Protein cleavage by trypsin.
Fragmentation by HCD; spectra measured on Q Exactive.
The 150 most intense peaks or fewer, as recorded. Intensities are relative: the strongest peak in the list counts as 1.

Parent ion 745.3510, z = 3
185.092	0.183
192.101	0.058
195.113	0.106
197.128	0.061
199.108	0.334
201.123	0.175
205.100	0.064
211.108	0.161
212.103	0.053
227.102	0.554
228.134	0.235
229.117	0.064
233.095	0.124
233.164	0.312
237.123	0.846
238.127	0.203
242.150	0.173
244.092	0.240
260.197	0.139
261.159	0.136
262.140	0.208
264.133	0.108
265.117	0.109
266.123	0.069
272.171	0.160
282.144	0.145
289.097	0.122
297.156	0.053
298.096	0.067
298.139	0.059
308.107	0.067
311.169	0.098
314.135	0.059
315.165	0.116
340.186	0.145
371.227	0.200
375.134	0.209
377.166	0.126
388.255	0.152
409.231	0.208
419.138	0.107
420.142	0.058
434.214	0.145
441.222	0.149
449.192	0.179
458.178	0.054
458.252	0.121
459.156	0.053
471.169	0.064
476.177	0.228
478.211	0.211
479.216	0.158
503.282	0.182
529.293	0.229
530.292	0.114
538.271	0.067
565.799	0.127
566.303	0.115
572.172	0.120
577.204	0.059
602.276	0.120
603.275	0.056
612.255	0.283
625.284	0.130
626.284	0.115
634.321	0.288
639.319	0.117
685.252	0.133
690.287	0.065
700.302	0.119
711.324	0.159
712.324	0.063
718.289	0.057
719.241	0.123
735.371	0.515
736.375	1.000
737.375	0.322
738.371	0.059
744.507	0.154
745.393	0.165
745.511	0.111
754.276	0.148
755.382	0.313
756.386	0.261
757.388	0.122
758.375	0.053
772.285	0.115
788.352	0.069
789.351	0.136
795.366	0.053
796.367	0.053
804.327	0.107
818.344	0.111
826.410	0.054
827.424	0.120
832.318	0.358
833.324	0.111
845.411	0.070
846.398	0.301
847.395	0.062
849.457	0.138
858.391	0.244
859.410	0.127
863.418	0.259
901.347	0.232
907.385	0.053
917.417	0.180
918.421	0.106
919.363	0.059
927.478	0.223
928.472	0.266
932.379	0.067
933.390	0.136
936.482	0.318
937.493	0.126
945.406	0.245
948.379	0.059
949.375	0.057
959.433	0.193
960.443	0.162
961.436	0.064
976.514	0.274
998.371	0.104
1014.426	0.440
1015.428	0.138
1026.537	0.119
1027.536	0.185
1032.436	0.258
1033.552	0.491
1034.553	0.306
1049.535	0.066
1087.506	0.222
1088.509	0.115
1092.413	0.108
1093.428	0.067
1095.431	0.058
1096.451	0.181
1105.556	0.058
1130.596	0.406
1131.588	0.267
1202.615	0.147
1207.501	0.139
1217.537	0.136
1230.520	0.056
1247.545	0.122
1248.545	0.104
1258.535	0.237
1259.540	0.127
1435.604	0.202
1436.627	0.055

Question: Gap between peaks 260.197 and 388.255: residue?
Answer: Peak-to-peak difference 128.058; matches glutamine (Q), residue mass 128.059.

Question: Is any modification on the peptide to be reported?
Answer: Yes. Modification list: carbamidomethylation on C3 and carbamidomethylation on C4.

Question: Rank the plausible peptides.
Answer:
1. IFC[Carbamidomethyl]C[Carbamidomethyl]HGGLSPELQTMDQIK (prob. 99%)

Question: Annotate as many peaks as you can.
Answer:
260.197 → y2
388.255 → y3
503.282 → y4
634.321 → y5
735.371 → y6
863.418 → y7
976.514 → y8
1105.556 → y9
1202.615 → y10
827.424 → y15++
261.159 → b2
832.318 → b7
945.406 → b8
1032.436 → b9
1258.535 → b11
371.227 → y3-NH3
845.411 → y7-H2O
846.398 → y7-NH3
1014.426 → b9-H2O
233.164 → a2
804.327 → a7
917.417 → a8
228.134 → int GGL
314.135 → int SPE
315.165 → int GGLS
340.186 → int PEL
375.134 → int MDQ
833.324 → b7 isotope
847.395 → y7-NH3 isotope
918.421 → a8 isotope
1015.428 → b9-H2O isotope
1259.540 → b11 isotope
Apparently also in the isolation window: TYQFC[Carbamidomethyl]YFTDDK, charge 2, m/z 744.31; its peaks: y2 262.140, b2 265.117, y3 377.166, y4 478.211, y5 625.284, y7 948.379